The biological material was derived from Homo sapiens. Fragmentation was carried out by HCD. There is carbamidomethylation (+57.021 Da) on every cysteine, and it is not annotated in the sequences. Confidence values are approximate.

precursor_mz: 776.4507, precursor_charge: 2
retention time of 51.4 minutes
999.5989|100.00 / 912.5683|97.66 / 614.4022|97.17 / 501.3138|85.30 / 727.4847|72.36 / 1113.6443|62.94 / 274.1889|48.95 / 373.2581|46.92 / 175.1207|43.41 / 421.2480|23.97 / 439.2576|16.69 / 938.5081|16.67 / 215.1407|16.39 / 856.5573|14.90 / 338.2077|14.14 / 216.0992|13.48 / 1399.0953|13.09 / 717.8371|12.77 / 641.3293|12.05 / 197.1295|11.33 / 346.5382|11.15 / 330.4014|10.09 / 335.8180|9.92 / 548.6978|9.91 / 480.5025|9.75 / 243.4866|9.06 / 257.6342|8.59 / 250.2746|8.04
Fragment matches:
  999.5989 y9
  912.5683 y8
  614.4022 y5
  501.3138 y4
  727.4847 y6
  1113.6443 y10
  274.1889 y2
  373.2581 y3
  175.1207 y1
  421.2480 b4-H2O
  439.2576 b4
  938.5081 b9
  215.1407 LT internal
  338.2077 b3
  216.0992 TN internal
  197.1295 a2
Plausible peptides:
1. [-17.0265]-QILTNSGQLLQVVR, 99%
Modifications: cyclisation to pyroglutamate on the N-terminus
Calculated mass: 1550.8780 Da
Precursor error: +5.7 ppm
Intensity explained: 86%
Cleavages seen: 10 of 13
From protein: Transcription initiation factor IIA subunit 1 (GTF2A1, P52655)
Protein positions: 154-167
Neutral mass: 1550.887 Da
Residues the ladder does not order: Q1-L3, G7-Q8